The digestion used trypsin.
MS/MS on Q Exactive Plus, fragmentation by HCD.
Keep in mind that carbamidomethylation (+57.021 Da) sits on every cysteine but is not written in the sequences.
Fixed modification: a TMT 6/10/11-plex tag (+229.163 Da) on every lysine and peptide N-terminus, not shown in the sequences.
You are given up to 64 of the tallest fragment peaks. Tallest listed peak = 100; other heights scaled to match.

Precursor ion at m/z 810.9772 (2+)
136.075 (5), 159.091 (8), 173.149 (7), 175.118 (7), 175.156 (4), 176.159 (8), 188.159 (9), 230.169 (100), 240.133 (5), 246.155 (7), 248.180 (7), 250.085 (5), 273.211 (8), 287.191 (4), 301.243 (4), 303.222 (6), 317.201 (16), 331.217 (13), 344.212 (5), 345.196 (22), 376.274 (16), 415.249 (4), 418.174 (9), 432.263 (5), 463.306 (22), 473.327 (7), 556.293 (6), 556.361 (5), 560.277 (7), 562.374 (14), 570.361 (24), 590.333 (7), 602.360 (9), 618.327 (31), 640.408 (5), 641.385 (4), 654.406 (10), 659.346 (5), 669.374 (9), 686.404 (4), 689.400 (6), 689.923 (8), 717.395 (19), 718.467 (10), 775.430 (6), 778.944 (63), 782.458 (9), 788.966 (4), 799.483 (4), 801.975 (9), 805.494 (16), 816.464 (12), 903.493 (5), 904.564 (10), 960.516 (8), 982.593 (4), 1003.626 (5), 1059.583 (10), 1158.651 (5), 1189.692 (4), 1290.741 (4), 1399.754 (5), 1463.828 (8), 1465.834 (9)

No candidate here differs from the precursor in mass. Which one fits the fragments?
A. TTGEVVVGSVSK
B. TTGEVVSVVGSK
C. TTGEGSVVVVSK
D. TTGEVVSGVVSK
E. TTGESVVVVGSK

Pick D, TTGEVVSGVVSK. Count the b and y ions that match: 15 for A, 15 for B, 12 for C, 18 for D and 11 for E.

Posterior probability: 99%
Interpreted peaks: tag ion 230.169, a1 303.222, b1 331.217, y1 376.274, b2 432.263, y2 463.306, y3 562.374, a4 590.333, b4 618.327, a5 689.400, b5 717.395, y5 718.467, precursor-H2O++ 801.975, y6 805.494, b6 816.464, b7 903.493, y7 904.564, b8 960.516, y8 1003.626, b9 1059.583, b10 1158.651, y10 1189.692, y11 1290.741